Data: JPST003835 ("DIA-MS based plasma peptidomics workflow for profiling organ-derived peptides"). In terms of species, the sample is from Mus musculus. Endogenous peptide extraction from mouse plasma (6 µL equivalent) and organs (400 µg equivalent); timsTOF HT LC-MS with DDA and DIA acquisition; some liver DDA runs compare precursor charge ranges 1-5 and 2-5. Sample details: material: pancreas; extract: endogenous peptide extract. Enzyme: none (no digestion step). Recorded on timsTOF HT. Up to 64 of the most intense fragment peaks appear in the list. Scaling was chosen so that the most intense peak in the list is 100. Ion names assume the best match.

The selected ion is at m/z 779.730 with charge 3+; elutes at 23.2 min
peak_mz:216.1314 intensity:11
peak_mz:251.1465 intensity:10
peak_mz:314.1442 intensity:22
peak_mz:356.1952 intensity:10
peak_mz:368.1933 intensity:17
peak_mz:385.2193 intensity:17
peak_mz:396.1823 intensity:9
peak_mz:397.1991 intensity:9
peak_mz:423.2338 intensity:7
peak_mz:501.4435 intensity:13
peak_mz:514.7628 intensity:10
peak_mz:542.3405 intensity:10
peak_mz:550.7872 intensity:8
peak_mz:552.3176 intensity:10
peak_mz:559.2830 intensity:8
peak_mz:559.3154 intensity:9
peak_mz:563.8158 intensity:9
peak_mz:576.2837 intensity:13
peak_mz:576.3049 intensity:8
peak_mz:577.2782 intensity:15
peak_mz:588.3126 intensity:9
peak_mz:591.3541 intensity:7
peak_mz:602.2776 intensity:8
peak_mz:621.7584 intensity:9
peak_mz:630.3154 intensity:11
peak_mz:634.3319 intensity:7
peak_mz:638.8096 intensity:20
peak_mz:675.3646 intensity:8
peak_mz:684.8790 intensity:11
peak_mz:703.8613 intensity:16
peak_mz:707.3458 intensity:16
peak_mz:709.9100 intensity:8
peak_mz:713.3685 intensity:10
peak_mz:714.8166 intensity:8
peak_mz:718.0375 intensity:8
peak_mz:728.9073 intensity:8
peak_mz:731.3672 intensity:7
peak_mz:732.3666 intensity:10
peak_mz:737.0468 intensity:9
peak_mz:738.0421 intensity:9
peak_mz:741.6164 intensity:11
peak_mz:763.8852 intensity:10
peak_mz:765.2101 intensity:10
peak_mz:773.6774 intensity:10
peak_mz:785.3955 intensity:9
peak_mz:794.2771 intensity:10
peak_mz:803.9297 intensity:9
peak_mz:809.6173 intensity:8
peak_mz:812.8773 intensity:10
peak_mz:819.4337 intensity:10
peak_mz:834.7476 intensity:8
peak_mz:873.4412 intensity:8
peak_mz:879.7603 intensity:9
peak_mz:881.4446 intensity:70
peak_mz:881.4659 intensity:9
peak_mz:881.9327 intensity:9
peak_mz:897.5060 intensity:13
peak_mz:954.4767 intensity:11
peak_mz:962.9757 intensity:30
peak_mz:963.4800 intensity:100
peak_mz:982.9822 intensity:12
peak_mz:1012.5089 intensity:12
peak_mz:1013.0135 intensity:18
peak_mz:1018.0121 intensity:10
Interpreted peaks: {"y3 +HLS": 356.1952, "y17^2+": 881.4446, "y18^2+ +Y": 962.9757, "y19^2+ +V": 1012.5089, "b4": 314.1442, "y14-NH3^2+": 731.3672, "b5-NH3": 396.1823, "b20-NH3^2+": 982.9822, "y19^2+ M+1": 1013.0135}
Shortlist:
#1 AGGQVYPGEASRVSVADHSLHLS [0.60]